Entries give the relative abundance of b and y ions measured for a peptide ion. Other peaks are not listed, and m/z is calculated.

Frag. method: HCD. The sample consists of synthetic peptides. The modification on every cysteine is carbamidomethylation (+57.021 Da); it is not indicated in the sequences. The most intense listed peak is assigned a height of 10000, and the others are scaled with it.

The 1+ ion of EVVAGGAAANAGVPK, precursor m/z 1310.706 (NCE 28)
	1181.664	585 <y14>
	1164.601	229 <b14>
	1082.595	1316 <y13>
	1067.548	10000 <b13>
	983.527	2646 <y12>
	968.480	7749 <b12>
	912.490	2798 <y11>
	911.458	6953 <b11>
	855.468	1268 <y10>
	840.421	3262 <b10>
	798.447	732 <y9>
	727.410	2343 <y8>
	726.378	5161 <b9>
	656.373	3169 <y7>
	655.341	5923 <b8>
	585.336	3909 <y6>
	584.304	4717 <b7>
	471.293	2834 <y5>
	456.245	671 <b5>
	400.255	1943 <y4>
	343.234	255 <y3>
	244.166	2905 <y2>
	229.118	263 <b2>

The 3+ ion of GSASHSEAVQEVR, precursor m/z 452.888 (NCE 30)
	917.469	1759 <y8>
	727.301	5029 <b8>
	656.263	1248 <b7>
	630.357	1812 <y5>
	606.802	2070 <y11 2+>
	571.283	806 <y10 2+>
	531.289	10000 <y4>
	527.767	1242 <y9 2+>
	403.230	3447 <y3>
	364.154	729 <b8 2+>
	274.187	2318 <y2>
	175.119	2881 <y1>
	145.061	905 <b2>

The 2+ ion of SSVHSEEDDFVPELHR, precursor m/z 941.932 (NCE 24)
	1708.745	439 <b15>
	1609.724	349 <y13>
	1571.686	552 <b14>
	1472.665	4011 <y12>
	1458.602	484 <b13>
	1385.633	1542 <y11>
	1256.591	1373 <y10>
	1232.507	7383 <b11>
	1133.438	1714 <b10>
	1127.548	1489 <y9>
	1012.521	1952 <y8>
	986.370	1661 <b9>
	898.416	291 <y15 2+>
	897.494	1924 <y7>
	871.343	1212 <b8>
	854.900	1555 <y14 2+>
	805.366	7153 <y13 2+>
	756.316	1360 <b7>
	750.426	1213 <y6>
	651.357	10000 <y5>
	627.273	912 <b6>
	554.305	287 <y4>
	498.231	1255 <b5>
	425.262	1132 <y3>
	411.199	2949 <b4>
	312.178	1212 <y2>
	175.119	1194 <y1>

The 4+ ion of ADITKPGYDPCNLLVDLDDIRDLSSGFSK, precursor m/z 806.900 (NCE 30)
	1666.828	216 <y15>
	1567.760	522 <y14>
	1452.733	314 <y13>
	1445.673	158 <b13>
	1350.663	117 <b24 2+>
	1348.647	301 <y24 2+>
	1339.649	223 <y12>
	1332.589	575 <b12>
	1224.622	457 <y11>
	1218.546	418 <b11>
	1190.078	255 <y21 2+>
	1132.565	1385 <y20 2+>
	1109.595	930 <y10>
	1084.039	641 <y19 2+>
	1058.515	185 <b10>
	1051.852	134 <y28 3+>
	1013.510	240 <y27 3+>
	1004.023	1848 <y18 2+>
	996.511	547 <y9>
	975.815	130 <y26 3+>
	961.463	3779 <b9>
	947.002	1840 <y17 2+>
	942.132	195 <y25 3+>
	899.434	986 <y24 3+>
	890.460	9219 <y16 2+>
	846.436	641 <b8>
	840.410	365 <y8>
	833.918	10000 <y15 2+>
	829.416	136 <b15 2+>
	784.384	4749 <y14 2+>
	755.379	1401 <y20 3+>
	726.870	3647 <y13 2+>
	725.383	707 <y7>
	723.340	895 <b13 2+>
	683.372	120 <b7>
	670.328	483 <y12 2+>
	666.798	537 <b12 2+>
	612.815	1078 <y11 2+>
	612.299	742 <y6>
	555.301	3069 <y10 2+>
	529.761	170 <b10 2+>
	529.298	573 <b5>
	525.267	659 <y5>
	438.235	538 <y4>
	401.203	2817 <b4>
	381.213	371 <y3>
	300.155	1093 <b3>
	234.145	2115 <y2>
	187.071	999 <b2>
	147.113	983 <y1>

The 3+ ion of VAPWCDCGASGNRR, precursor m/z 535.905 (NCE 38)
	1152.463	121 <y10>
	992.433	117 <y9>
	877.406	308 <y8>
	753.820	294 <y13 2+>
	718.301	3713 <y12 2+>
	717.375	214 <y7>
	669.775	10000 <y11 2+>
	660.354	78 <y6>
	589.316	199 <y5>
	576.735	9551 <y10 2+>
	502.284	112 <y4>
	496.720	1653 <y9 2+>
	439.206	6987 <y8 2+>
	359.191	362 <y7 2+>
	331.220	67 <y2>
	330.680	65 <y6 2+>
	295.162	87 <y5 2+>
	268.166	38 <b3>
	251.646	47 <y4 2+>
	175.119	1204 <y1>
	171.113	1105 <b2>

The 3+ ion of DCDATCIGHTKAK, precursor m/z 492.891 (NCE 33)
	914.488	2279 <y8>
	754.457	2297 <y7>
	681.319	1389 <y12 2+>
	641.373	4927 <y6>
	601.303	10000 <y11 2+>
	543.790	6460 <y10 2+>
	508.271	5947 <y9 2+>
	457.747	4763 <y8 2+>
	447.293	1664 <y4>
	391.092	1688 <b3>
	276.065	3760 <b2>
	218.150	2345 <y2>
	147.113	5796 <y1>

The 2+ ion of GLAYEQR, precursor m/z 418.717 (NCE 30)
	666.321	10000 <y5>
	595.283	5869 <y4>
	432.220	2710 <y3>
	303.178	2408 <y2>
	298.145	537 <y4 2+>
	242.150	980 <b3>
	175.119	1991 <y1>
	171.113	4329 <b2>

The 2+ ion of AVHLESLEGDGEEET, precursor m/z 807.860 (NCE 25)
	1495.655	511 <b14>
	1444.607	78 <y13>
	1366.612	6182 <b13>
	1307.548	75 <y12>
	1237.570	8008 <b12>
	1108.527	3113 <b11>
	1065.422	366 <y10>
	1051.505	5693 <b10>
	978.390	263 <y9>
	936.479	2050 <b9>
	879.457	10000 <b8>
	865.306	1232 <y8>
	750.414	3616 <b7>
	748.331	4592 <b14 2+>
	736.263	2942 <y7>
	683.810	6128 <b13 2+>
	679.242	330 <y6>
	637.330	2852 <b6>
	619.288	5537 <b12 2+>
	564.215	744 <y5>
	554.767	1846 <b11 2+>
	550.298	4673 <b5>
	526.256	846 <b10 2+>
	507.193	270 <y4>
	468.743	182 <b9 2+>
	440.232	328 <b8 2+>
	421.256	2051 <b4>
	378.151	2430 <y3>
	308.172	2483 <b3>
	249.108	3342 <y2>
	171.113	121 <b2>
	120.066	2423 <y1>

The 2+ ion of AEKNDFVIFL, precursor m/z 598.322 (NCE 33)
	1064.541	280 <b9>
	995.556	128 <y8>
	917.473	3882 <b8>
	804.389	6450 <b7>
	705.320	2722 <b6>
	558.252	1381 <b5>
	459.240	60 <b8 2+>
	443.225	627 <b4>
	402.698	209 <b7 2+>
	392.254	153 <y3>
	353.164	252 <b6 2+>
	329.182	275 <b3>
	279.170	10000 <y2>
	132.102	1355 <y1>

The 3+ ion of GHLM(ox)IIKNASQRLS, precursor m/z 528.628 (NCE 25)
	1016.585	162 <y9>
	903.501	765 <y8>
	809.470	812 <b7>
	775.406	3994 <y7>
	739.917	247 <b13 2+>
	695.398	10000 <y12 2+>
	683.375	311 <b12 2+>
	681.375	3306 <b6>
	661.363	2524 <y6>
	638.856	3970 <y11 2+>
	590.326	4041 <y5>
	568.291	2573 <b5>
	565.338	1113 <y10 2+>
	541.295	604 <b10 2+>
	508.796	961 <y9 2+>
	503.294	1153 <y4>
	497.779	1791 <b9 2+>
	462.260	1366 <b8 2+>
	455.207	979 <b4>
	452.254	2437 <y8 2+>
	405.239	275 <b7 2+>
	388.206	722 <y7 2+>
	375.235	351 <y3>
	341.191	129 <b6 2+>
	331.185	142 <y6 2+>
	308.172	2150 <b3>
	295.666	125 <y5 2+>
	195.088	7002 <b2>
	110.071	132 <imm. H>
	106.050	627 <y1>

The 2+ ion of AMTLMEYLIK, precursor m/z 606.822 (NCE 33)
	1141.600	118 <y9>
	1010.559	6997 <y8>
	909.511	4167 <y7>
	840.363	70 <b7>
	796.427	10000 <y6>
	677.300	49 <b6>
	665.387	3120 <y5>
	571.303	81 <y9 2+>
	548.257	62 <b5>
	536.344	2457 <y4>
	505.783	115 <y8 2+>
	455.259	264 <y7 2+>
	417.217	358 <b4>
	398.717	199 <y6 2+>
	373.281	1791 <y3>
	304.133	3435 <b3>
	260.197	2307 <y2>
	203.085	5591 <b2>
	147.113	2546 <y1>

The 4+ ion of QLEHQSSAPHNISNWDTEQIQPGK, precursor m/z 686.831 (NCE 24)
	1101.994	1350 <b19 2+>
	1037.964	1066 <b18 2+>
	1015.505	730 <y9>
	973.443	911 <b17 2+>
	922.919	2333 <b16 2+>
	900.479	2235 <y8>
	865.406	1208 <b15 2+>
	799.431	1519 <y7>
	772.366	3921 <b14 2+>
	734.998	443 <b19 3+>
	723.342	584 <b6>
	715.345	891 <b13 2+>
	692.312	627 <b18 3+>
	671.829	809 <b12 2+>
	670.388	2744 <y6>
	649.298	1136 <b17 3+>
	615.615	806 <b16 3+>
	615.286	245 <b11 2+>
	601.296	247 <y10 2+>
	577.273	391 <b15 3+>
	542.330	1951 <y5>
	450.743	649 <y8 2+>
	429.246	1523 <y4>
	400.219	338 <y7 2+>
	335.698	329 <y6 2+>
	301.187	10000 <y3>
	242.150	694 <b2>
	204.134	667 <y2>
	147.113	435 <y1>

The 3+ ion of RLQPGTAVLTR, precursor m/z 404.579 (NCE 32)
	823.478	127 <b8>
	814.478	239 <y8>
	724.410	1027 <b7>
	717.425	709 <y7>
	660.404	1283 <y6>
	653.373	879 <b6>
	559.356	2981 <y5>
	552.325	2444 <b5>
	495.304	142 <b4>
	488.319	5928 <y4>
	398.251	9941 <b3>
	389.251	10000 <y3>
	330.706	117 <y6 2+>
	327.190	177 <b6 2+>
	276.666	381 <b5 2+>
	276.167	3237 <y2>
	270.192	2446 <b2>
	248.156	297 <b4 2+>
	244.663	139 <y4 2+>
	199.629	605 <b3 2+>
	195.129	243 <y3 2+>
	175.119	4702 <y1>

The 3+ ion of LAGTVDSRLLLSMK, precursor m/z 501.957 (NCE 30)
	1161.666	73 <y10>
	1062.598	237 <y9>
	1026.594	263 <b10>
	947.571	215 <y8>
	913.510	186 <b9>
	800.426	76 <b8>
	704.438	70 <y6>
	695.890	8369 <y13 2+>
	679.379	44 <b13 2+>
	660.371	10000 <y12 2+>
	631.860	629 <y11 2+>
	613.859	87 <b12 2+>
	591.353	76 <y5>
	581.337	742 <y10 2+>
	570.343	51 <b11 2+>
	531.802	385 <y9 2+>
	513.801	46 <b10 2+>
	478.269	473 <y4>
	474.289	2034 <y8 2+>
	457.259	69 <b9 2+>
	442.266	35 <b5>
	430.773	39 <y7 2+>
	365.185	1013 <y3>
	343.198	74 <b4>
	278.153	665 <y2>
	242.150	368 <b3>
	185.128	1825 <b2>
	147.113	1165 <y1>